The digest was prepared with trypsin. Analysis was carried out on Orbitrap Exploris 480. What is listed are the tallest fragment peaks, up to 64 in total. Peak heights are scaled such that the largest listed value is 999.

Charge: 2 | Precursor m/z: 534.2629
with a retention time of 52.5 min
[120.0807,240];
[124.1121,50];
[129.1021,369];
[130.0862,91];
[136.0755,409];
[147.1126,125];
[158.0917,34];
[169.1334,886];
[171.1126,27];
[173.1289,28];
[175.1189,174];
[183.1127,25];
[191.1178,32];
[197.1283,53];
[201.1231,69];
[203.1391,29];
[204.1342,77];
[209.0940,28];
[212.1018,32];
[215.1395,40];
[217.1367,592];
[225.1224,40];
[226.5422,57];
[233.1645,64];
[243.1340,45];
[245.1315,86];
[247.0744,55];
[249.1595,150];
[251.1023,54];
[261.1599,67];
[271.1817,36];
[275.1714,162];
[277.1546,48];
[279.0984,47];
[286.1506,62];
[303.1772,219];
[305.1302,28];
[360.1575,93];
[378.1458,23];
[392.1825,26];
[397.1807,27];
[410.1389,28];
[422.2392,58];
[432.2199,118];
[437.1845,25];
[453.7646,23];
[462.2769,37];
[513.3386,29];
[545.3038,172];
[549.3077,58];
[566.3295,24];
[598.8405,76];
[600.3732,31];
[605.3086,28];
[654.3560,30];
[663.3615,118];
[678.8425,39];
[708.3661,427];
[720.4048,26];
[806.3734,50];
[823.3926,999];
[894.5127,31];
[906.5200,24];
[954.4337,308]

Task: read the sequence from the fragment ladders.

The neutral mass is 1066.511 Da for the 2+ precursor at m/z 534.2629.

y ladder as read from the C-terminus, with water plus a proton (19.018) as the base:
y1 175.1189: +156.1011 = R
y2 303.1772: +128.0583 = Q
y3 432.2199: +129.0427 = E
y4 545.3038: +113.0839 = L/I
y5 708.3661: +163.0623 = Y
y6 823.3926: +115.0265 = D
y7 954.4337: +131.0411 = M
MH+ - last y ion: 113.08 = L/I

b ions read from the N-terminal end; the starting point is a proton (1.007):
b2 245.1315: +244.1242 = a gap that may be F + P, or L/I + M (this step gives no order)
b3 360.1575: +115.0260 = D

We match the spectrum to LMDYLEQR, calculated mass 1066.512 Da. Note that the steps do not separate L from I.

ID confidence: almost certain, 99%
Assigned peaks:
136.0755  Imm-Y
158.0917  y1-NH3
175.1189  y1
215.1395  internal-LE-CO
217.1367  a2
225.1224  internal-LE-H2O
243.1340  internal-LE
245.1315  b2
247.0744  internal-MD
249.1595  internal-YL-CO
251.1023  internal-DY-CO
277.1546  internal-YL
279.0984  internal-DY
286.1506  y2-NH3
303.1772  y2
360.1575  b3
392.1825  internal-DYL
410.1389  internal-MDY
432.2199  y3
545.3038  y4
708.3661  y5
806.3734  y6-NH3
823.3926  y6
954.4337  y7